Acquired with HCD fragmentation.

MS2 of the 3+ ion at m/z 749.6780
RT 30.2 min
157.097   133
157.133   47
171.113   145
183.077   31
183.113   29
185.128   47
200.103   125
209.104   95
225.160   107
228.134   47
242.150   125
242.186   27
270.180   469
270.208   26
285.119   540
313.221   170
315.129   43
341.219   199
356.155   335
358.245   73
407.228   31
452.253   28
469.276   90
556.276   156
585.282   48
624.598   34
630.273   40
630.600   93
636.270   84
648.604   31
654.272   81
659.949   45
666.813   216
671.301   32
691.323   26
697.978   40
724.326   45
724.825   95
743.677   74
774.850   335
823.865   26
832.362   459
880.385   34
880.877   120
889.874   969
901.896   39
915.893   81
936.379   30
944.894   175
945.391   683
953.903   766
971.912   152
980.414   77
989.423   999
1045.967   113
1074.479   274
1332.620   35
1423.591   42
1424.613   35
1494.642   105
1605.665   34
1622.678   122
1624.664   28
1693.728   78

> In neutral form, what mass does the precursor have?
2246.012 Da; that is (m/z − 1.00728) times 3.

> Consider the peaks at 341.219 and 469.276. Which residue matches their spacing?
A gap of 128.057 fits glutamine (Q), residue mass 128.059.

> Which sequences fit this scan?
1. VGLAQDDTDYNERVDTVAHE | 99%

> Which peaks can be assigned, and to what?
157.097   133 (b2)
157.133   47 (internal LA-28)
171.113   145 (internal GL)
183.077   31 (?)
183.113   29 (?)
185.128   47 (internal LA)
200.103   125 (internal AQ)
209.104   95 (internal AH)
225.160   107 (?)
228.134   47 (?)
242.150   125 (internal GLA)
242.186   27 (a3)
270.180   469 (b3)
270.208   26 (?)
285.119   540 (y2)
313.221   170 (a4)
315.129   43 (internal AQD)
341.219   199 (b4)
356.155   335 (y3)
358.245   73 (?)
407.228   31 (?)
452.253   28 (b5-17)
469.276   90 (b5)
556.276   156 (y5)
585.282   48 (y10^2)
624.598   34 (?)
630.273   40 (?)
630.600   93 (?)
636.270   84 (?)
648.604   31 (?)
654.272   81 (?)
659.949   45 (y17^3)
666.813   216 (y11^2)
671.301   32 (y6)
691.323   26 (?)
697.978   40 (?)
724.326   45 (y12^2)
724.825   95 (?)
743.677   74 (parent-18^3)
774.850   335 (y13^2)
823.865   26 (?)
832.362   459 (y14^2)
880.385   34 (?)
880.877   120 (y15-18^2)
889.874   969 (y15^2)
901.896   39 (?)
915.893   81 (?)
936.379   30 (?)
944.894   175 (y16-18^2)
945.391   683 (y16-17^2)
953.903   766 (y16^2)
971.912   152 (?)
980.414   77 (y17-18^2)
989.423   999 (y17^2)
1045.967   113 (y18^2)
1074.479   274 (y19^2)
1332.620   35 (y11)
1423.591   42 (?)
1424.613   35 (?)
1494.642   105 (?)
1605.665   34 (?)
1622.678   122 (?)
1624.664   28 (?)
1693.728   78 (?)